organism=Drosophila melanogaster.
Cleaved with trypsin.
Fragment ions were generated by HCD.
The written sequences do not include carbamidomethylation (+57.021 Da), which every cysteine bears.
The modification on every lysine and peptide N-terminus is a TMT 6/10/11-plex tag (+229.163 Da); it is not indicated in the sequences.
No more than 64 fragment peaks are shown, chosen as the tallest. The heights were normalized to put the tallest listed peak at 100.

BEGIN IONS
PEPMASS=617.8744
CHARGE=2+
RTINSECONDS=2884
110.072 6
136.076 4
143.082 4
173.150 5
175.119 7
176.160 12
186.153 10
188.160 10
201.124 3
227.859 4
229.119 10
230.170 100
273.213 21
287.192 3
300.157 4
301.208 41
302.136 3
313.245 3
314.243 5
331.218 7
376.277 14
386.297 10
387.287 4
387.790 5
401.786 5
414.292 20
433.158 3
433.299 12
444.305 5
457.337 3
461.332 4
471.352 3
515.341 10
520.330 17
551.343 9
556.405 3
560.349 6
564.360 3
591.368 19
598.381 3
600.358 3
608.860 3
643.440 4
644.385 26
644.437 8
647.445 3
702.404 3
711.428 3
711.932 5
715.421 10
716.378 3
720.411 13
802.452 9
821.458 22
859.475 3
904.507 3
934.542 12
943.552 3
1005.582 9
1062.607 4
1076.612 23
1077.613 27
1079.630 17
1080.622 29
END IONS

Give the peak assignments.
230.170: intact tag, 273.213: a(1), 301.208: b(1), 302.136: internal TEA, 376.277: y(1), 386.297: a(2), 414.292: b(2), 433.299: y(2), 515.341: b(3), 520.330: y(3), 591.368: y(4), 644.385: b(4), 702.404: y(5)-H2O, 715.421: b(5), 720.411: y(5), 802.452: b(6), 821.458: y(6), 859.475: b(7), 934.542: y(7)

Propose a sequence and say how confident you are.
AITEASGK (confidence 99%)

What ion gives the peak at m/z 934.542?
m/z 934.542 is identified as y(7), representing the last 7 residues (ITEASGK), charge 1+.